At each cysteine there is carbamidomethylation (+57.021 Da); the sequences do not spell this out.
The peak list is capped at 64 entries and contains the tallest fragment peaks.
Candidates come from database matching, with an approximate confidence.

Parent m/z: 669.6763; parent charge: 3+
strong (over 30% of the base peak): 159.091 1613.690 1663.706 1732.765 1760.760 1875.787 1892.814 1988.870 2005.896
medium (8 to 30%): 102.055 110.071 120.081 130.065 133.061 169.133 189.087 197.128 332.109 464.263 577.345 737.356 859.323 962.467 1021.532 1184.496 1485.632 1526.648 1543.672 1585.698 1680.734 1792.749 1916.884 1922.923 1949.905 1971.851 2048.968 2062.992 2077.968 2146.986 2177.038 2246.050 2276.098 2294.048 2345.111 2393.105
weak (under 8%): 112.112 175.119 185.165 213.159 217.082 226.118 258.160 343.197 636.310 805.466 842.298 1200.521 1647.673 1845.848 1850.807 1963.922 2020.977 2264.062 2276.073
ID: IVIGLYGDDVPQTAENFR, probability 90%
Mods: none | Molecular formula: C90H139N23O29 | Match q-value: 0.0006 | Neutral mass: 2006.007 Da | Order not fixed by the main ion series: I1-V2, I3-V10, P11-Q12, A14-F17
Annotated peaks: y1 (175.119) | y5 (636.310) | y6 (737.356) | y8 (962.467) | b2 (213.159) | a2 (185.165) | immonium E (102.055) | immonium F (120.081)

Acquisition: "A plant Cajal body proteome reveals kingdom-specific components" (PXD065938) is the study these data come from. Taxon: Nicotiana benthamiana. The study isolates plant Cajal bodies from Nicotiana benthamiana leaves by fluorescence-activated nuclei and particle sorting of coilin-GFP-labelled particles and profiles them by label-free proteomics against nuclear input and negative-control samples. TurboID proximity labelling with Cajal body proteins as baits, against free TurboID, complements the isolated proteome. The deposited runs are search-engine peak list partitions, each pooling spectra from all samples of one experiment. Sample details: material: leaf nuclear fractions and isolated Cajal bodies; extract: fluorescence-activated sorted nuclei and particles, crosslink reversed; method: label-free, Orbitrap Exploris 480, top20 HCD; pooled peak list. The peptides come from proteins digested with trypsin. Fragments with a clear isotope pattern were recalculated as singly charged ions.